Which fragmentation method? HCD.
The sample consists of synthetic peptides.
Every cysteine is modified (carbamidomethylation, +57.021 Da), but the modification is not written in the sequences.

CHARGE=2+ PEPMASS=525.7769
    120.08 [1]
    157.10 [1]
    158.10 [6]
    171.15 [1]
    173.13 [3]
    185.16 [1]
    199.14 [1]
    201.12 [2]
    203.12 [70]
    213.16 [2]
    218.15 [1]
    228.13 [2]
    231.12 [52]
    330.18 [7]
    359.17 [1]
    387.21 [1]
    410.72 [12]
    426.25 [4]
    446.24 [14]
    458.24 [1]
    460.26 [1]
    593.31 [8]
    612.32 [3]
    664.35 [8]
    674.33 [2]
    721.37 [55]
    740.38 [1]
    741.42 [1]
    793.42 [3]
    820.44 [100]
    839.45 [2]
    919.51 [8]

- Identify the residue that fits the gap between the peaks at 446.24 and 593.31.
  Observed difference: 147.07. Matching residue: phenylalanine (F). Residue mass: 147.07.

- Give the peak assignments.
    218.15 y(2) +AK
  446.24 y(4) +PM
  593.31 y(5) +F
  664.35 y(6) +A
  721.37 y(7) +G
  820.44 y(8) +V
  410.72 y(8) 2+
  919.51 y(9) +V
  460.26 y(9) 2+
  231.12 b(2) +MV
  330.18 b(3) +V
  387.21 b(4) +G
  458.24 b(5) +A
  201.12 y(2)-NH3
  203.12 a(2)
  157.10 internal VG
  171.15 internal VV-CO
  199.14 internal VV
  228.13 internal VGA
  120.08 immonium F

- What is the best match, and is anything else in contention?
  1. MVVGAFPMAK: 99%

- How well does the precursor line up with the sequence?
  The m/z calculates to 525.7774, so the error is -0.9 ppm.